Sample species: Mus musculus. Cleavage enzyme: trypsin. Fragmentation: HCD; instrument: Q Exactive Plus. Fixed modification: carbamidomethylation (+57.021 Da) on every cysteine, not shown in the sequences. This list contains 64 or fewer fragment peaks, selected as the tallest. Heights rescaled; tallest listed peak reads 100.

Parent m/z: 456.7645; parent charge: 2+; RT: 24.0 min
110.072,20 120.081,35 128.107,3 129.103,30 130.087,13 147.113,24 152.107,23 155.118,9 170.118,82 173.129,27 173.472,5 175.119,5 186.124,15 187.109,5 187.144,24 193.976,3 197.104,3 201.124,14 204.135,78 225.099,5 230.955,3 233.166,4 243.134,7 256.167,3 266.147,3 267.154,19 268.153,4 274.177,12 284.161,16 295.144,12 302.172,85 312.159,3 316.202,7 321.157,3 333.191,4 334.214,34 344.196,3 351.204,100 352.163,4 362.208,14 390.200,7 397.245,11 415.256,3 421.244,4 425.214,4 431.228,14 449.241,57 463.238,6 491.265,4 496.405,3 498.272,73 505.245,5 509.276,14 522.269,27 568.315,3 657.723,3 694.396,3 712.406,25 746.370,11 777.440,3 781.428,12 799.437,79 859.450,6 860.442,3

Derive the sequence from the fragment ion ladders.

The neutral mass calculated from the precursor m/z 456.7645 and charge 2+ is 911.514 Da.

With water plus a proton (19.018) as the starting point, the y ladder from the C-terminus reads:
y1 147.113: +128.095 = K
y2 204.135: +57.022 = G
y3 351.204: +147.069 = F
y4 498.272: +147.068 = F
y(n) 712.406: +214.134 = tentatively L/I + T, order unknown
y(n) 799.437: +87.031 = S
MH+ minus the last y ion: 113.08 = L/I

b ladder, read from the N-terminal end, beginning with a proton (1.007):
b2 201.124: +200.117 = tentatively L/I + S, or T + V, order unknown
b(n) 415.256: +214.132 = tentatively L/I + T, order unknown

Partial sequence: LS{214.132}FFGK. L stands for leucine or isoleucine, which have the same mass.

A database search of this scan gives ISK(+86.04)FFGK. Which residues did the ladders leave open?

The gap of 214.132 is K(+86.04), calculated 214.132.
Its calculated mass is 911.512 Da, and the precursor gives 911.514.

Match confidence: good, 90%
Peak identities: y1 = 147.113, y2 = 204.135, y3 = 351.204, y4 = 498.272, y5 = 712.406, y6 = 799.437, b2 = 201.124, b3 = 415.256, y1-H2O = 129.103, y1-NH3 = 130.087, y2-H2O = 186.124, y2-NH3 = 187.109, y3-H2O = 333.191, y6-H2O = 781.428, b3-H2O = 397.245, a2 = 173.129, int. SK(+86.04)-CO = 274.177, int. SK(+86.04)-H2O = 284.161, int. FF = 295.144, int. SK(+86.04) = 302.172, int. K(+86.04)F-CO = 334.214, int. K(+86.04)F = 362.208, int. SK(+86.04)F-H2O = 431.228, int. SK(+86.04)F = 449.241, int. K(+86.04)FF = 509.276, Imm-F = 120.081